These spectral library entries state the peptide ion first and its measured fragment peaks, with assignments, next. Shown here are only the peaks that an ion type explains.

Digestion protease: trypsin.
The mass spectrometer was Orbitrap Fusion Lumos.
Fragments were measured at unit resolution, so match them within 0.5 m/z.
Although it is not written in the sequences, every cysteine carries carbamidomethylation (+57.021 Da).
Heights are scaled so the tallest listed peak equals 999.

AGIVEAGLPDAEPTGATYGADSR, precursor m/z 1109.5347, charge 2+
242.20 27 b3+
262.20 49 y2+
341.25 18 b4+
442.28 31 a5+
470.32 34 b5+
541.38 24 b6+
570.38 23 a7+
580.39 27 b7-H2O+
598.37 60 b7+
668.38 23 y6+
683.44 26 a8+
693.45 19 b8-H2O+
711.46 31 b8+
754.45 28 y15++
769.36 27 y7+
897.48 27 y9+
1078.58 20 y11-NH3+
1095.56 294 y11+
1224.64 52 y12+
1295.66 179 y13+
1410.74 28 y14+
1489.73 50 y15-H2O+
1507.71 999 y15+
1620.83 55 y16+
1677.83 172 y17+
1748.88 81 y18+
1877.91 53 y19+
Conf.: very strong

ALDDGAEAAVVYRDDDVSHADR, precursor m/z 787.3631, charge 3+
157.17 107 a2+ or y1-H2O+
175.12 38 y1+
185.22 57 b2+
300.25 27 b3+
674.97 41 y11++
684.47 112 y6+
724.34 83 y12++ or b14++
765.01 44 y13-H2O++
773.80 71 y13++
799.48 69 y7+
809.71 207 y14++
845.21 379 y15++
900.71 65 y16-H2O++
909.73 446 y16++
914.53 40 y8+
945.22 210 y17++
964.74 43 y18-H2O++
973.77 579 y18++
991.57 33 b19-H2O++
1022.21 62 y19-H2O++
1031.24 494 y19++
1079.77 205 y20-H2O++
1088.80 999 y20++
1093.77 24 b21++
1430.65 26 y12-NH3+
Conf.: very strong